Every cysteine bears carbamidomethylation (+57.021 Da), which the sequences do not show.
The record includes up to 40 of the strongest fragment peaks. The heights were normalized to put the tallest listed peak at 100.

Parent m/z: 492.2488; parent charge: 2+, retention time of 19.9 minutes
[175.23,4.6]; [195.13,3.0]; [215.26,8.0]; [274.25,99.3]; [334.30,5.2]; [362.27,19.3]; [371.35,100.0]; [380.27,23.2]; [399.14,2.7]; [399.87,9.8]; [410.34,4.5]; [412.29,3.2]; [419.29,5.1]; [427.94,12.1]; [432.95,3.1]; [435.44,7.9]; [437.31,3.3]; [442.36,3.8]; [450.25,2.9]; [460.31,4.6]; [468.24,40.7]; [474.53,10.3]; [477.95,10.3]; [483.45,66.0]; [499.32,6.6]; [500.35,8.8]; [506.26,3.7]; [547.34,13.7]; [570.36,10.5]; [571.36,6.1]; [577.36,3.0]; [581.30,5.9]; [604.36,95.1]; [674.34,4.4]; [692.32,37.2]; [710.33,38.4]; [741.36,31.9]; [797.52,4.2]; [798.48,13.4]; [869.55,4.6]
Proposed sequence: ELHGSADVR
Confidence: 0.99
Mods: none | Chemical formula: C40H66N14O15 | Theoretical neutral mass: 982.4832 Da | Mass error: -0.2 ppm | Explained intensity: 77% | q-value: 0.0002 | Precursor neutral mass: 982.483 Da
What each peak is: 175.23 -> y1, 274.25 -> y2, 460.31 -> y4, 547.34 -> y5, 604.36 -> y6, 741.36 -> y7, 371.35 -> y7++, 427.94 -> y8++, 380.27 -> b3, 437.31 -> b4, 710.33 -> b7, 442.36 -> y4-H2O, 362.27 -> b3-H2O, 419.29 -> b4-H2O, 506.26 -> b5-H2O, 577.36 -> b6-H2O, 692.32 -> b7-H2O, 215.26 -> a2, 483.45 -> p-H2O++

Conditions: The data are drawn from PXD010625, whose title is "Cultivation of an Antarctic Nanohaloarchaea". Sample conditions: run type: fraction series; organism: Candidatus Nanohaloarchaeum antarcticus with Halorubrum lacusprofundi (enrichment co-culture); material: cells (whole cell protein extract); extract: SDS-PAGE gel slice, in-gel trypsin digest; fraction: gel slice 52-95 kDa. Proteolytic enzyme: trypsin. Recorded on Orbitrap Fusion Lumos. Fragments were measured at unit resolution, so match them within 0.5 m/z.